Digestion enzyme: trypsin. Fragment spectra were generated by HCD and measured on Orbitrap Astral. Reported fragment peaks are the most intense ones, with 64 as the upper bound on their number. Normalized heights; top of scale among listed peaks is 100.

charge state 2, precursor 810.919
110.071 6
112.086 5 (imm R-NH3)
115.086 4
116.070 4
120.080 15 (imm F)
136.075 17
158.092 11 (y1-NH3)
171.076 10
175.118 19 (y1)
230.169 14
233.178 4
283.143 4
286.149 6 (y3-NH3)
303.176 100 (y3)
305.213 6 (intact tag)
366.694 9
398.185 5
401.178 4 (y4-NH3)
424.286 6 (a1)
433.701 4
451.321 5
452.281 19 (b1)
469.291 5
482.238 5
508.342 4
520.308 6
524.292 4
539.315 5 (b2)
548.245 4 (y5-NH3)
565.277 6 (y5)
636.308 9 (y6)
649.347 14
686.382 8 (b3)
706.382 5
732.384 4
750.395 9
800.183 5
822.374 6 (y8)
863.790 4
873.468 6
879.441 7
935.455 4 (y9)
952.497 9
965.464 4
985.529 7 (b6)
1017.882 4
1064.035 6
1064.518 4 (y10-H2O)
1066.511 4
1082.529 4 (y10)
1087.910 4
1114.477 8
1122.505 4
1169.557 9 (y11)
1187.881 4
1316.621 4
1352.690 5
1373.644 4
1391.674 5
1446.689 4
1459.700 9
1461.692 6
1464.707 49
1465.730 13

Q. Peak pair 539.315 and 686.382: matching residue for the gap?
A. Observed 147.067, residue mass 147.068, matched to phenylalanine (F).

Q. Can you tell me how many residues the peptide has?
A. Number of residues: 12.

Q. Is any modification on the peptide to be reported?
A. Modified: yes (a TMTpro tag on the N-terminus).

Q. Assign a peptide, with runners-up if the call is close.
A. [TMTpro]-FSFLGEAFDGAR (prob. 0.99)

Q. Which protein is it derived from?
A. Serum amyloid A-1 protein (SAA1, P0DJI8), residues 22 to 33; the same sequence is also encoded elsewhere (other genes: 1).